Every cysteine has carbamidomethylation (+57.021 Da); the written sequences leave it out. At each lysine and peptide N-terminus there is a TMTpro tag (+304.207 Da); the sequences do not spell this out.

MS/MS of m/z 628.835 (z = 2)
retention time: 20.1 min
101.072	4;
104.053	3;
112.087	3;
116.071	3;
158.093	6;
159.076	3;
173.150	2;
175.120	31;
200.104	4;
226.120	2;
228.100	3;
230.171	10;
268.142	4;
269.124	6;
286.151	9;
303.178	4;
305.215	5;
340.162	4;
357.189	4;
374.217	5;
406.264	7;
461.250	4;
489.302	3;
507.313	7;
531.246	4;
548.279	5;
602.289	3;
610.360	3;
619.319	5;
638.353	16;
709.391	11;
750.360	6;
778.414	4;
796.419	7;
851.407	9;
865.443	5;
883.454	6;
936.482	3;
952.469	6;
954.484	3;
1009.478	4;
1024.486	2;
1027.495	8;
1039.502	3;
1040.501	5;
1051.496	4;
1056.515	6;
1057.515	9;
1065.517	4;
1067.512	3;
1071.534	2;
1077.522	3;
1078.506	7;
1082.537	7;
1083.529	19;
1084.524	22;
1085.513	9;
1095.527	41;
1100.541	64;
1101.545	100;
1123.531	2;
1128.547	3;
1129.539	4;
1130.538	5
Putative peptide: TTMASSAQR - very strong
Modifications: only the fixed ones; Monoisotopic mass: 1255.6515 Da; Share of listed intensity explained: 34%; Taxon: Mus musculus; Neutral mass: 1255.655 Da; Order not fixed by the main ion series: none
Peaks accounted for: 175.120 -> y1; 303.178 -> y2; 374.217 -> y3; 461.250 -> y4; 548.279 -> y5; 619.319 -> y6; 750.360 -> y7; 851.407 -> y8; 406.264 -> b1; 507.313 -> b2; 638.353 -> b3; 709.391 -> b4; 796.419 -> b5; 883.454 -> b6; 954.484 -> b7; 1082.537 -> b8; 158.093 -> y1-NH3; 286.151 -> y2-NH3; 357.189 -> y3-NH3; 531.246 -> y5-NH3; 602.289 -> y6-NH3; 489.302 -> b2-H2O; 778.414 -> b5-H2O; 865.443 -> b6-H2O; 936.482 -> b7-H2O; 1065.517 -> b8-NH3; 610.360 -> a3; 101.072 -> imm Q; 104.053 -> imm M; 112.087 -> imm R-NH3; 305.215 -> cleaved tag

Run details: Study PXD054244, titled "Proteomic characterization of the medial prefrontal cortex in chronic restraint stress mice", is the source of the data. The sample is from Mus musculus. The sample: material: medial prefrontal cortex. The protease used was trypsin. Spectrometer: Orbitrap Fusion Lumos.